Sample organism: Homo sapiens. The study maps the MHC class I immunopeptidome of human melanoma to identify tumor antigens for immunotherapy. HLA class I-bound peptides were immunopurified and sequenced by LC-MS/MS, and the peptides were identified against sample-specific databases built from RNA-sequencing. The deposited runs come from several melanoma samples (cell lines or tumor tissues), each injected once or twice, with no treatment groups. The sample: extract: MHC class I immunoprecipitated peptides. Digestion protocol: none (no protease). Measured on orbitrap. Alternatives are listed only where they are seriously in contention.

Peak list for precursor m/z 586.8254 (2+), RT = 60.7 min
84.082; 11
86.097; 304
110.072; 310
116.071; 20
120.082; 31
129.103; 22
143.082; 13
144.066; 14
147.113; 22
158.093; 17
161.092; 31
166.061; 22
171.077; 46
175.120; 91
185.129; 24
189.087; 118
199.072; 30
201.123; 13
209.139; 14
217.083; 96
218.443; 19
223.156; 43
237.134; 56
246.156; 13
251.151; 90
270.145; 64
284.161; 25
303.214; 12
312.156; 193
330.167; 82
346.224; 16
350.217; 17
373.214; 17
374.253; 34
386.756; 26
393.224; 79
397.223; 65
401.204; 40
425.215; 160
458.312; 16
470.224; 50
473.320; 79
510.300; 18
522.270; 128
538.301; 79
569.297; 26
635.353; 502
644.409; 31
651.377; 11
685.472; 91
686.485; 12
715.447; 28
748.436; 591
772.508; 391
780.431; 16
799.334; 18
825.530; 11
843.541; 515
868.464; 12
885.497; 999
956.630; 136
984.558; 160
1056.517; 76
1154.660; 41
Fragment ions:
  175.120 y1
  246.156 y2
  393.224 y3
  522.270 y4
  635.353 y5
  748.436 y6
  885.497 y7
  984.558 y8
  189.087 b2
  425.215 b4
  538.301 b5
  651.377 b6
  780.431 b7
  158.093 y1-NH3
  868.464 y7-NH3
  171.077 b2-H2O
  270.145 b3-H2O
  161.092 a2
  397.223 a4
  510.300 a5
  201.123 TV internal
  209.139 VH-CO internal
  223.156 HL-CO internal
  237.134 VH internal
  251.151 HL internal
  350.217 VHL internal
  86.097 Imm-L/I
  110.072 Imm-H
  120.082 Imm-F
Match: STVHLIEFAR
Confidence: 99%
Lower-ranked matches: none
PTMs: none
Error: +1.1 ppm
Bond coverage: 8 of 9
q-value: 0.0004
Source protein: Perilipin-2 (PLIN2, Q99541)
Protein's organism: Homo sapiens
Residues the ladder does not order: S1-T2